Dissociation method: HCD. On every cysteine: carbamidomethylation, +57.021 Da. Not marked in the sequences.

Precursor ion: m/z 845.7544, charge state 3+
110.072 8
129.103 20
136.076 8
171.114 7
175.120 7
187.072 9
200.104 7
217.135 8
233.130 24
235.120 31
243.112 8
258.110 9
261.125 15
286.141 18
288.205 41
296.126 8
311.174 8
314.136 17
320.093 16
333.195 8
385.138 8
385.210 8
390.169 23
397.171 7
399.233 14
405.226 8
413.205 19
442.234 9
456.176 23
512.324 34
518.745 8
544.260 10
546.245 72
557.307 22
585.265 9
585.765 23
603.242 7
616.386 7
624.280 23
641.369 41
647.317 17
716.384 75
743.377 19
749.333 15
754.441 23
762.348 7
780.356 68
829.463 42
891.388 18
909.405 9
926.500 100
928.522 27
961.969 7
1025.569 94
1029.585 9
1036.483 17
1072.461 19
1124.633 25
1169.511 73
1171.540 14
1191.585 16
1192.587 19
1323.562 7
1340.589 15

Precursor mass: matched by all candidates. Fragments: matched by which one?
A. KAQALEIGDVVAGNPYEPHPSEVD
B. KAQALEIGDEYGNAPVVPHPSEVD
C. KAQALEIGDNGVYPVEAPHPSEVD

(A)

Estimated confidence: 0.99
Peak annotations:
mz,ion
110.072,immonium H
136.076,immonium Y
171.114,int(IG)
200.104,int(AQ)
233.130,int(PY-CO)
235.120,int(PH)
243.112,int(AGN)
261.125,int(PY)
286.141,int(IGD)
296.126,int(PSE-H2O)
311.174,b3-NH3
314.136,int(PSE)
385.210,int(IGDV)
390.169,int(PYE)
399.233,b4
413.205,int(PSEV)
442.234,int(QALE)
512.324,b5
546.245,y5
585.265,y10(2+)
624.280,int(PYEPH)
641.369,b6
647.317,int(PHPSEV)
754.441,b7
762.348,y7-H2O
780.356,y7
891.388,y17(2+)
909.405,y8
926.500,b9
1025.569,b10
1072.461,y9
1124.633,b11
1169.511,y10
1192.587,b23-H2O(2+)
1323.562,y12-NH3
1340.589,y12